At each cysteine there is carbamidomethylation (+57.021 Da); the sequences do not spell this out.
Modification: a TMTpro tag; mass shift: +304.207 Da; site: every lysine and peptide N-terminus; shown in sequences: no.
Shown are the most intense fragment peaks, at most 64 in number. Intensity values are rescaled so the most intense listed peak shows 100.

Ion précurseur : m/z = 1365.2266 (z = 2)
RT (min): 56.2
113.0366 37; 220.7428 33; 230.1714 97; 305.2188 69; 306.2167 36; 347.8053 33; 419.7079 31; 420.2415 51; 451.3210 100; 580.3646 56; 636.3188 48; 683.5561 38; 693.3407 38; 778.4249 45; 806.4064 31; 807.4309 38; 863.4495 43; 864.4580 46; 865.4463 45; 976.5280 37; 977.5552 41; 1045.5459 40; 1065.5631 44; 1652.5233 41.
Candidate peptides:
1. DSEGLGISIIGMGAGADMGLEK [high, 90%]
Modified residues: only the fixed ones | Calculated mass: 2728.4272 Da | Precursor error: +4.2 ppm | Matched intensity: 41% | Cleavages seen: 7 of 21 | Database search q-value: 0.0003 | From protein: Neurabin-2 (Ppp1r9b, Q6R891) | Species: Mus musculus | Order taken from the database: S2-E3, L5-G6, S8-L20
Fragment annotation:
451.32 → y1
580.36 → y2
420.24 → b1
636.32 → b3
864.46 → b6 isotope
863.45 → b6
1045.55 → b8-H2O
693.34 → b4
976.53 → b7

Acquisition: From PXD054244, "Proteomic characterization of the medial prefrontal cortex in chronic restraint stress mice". The sample analysed here came from Mus musculus. The proteins underwent trypsin digestion. These spectra were measured on Orbitrap Fusion Lumos.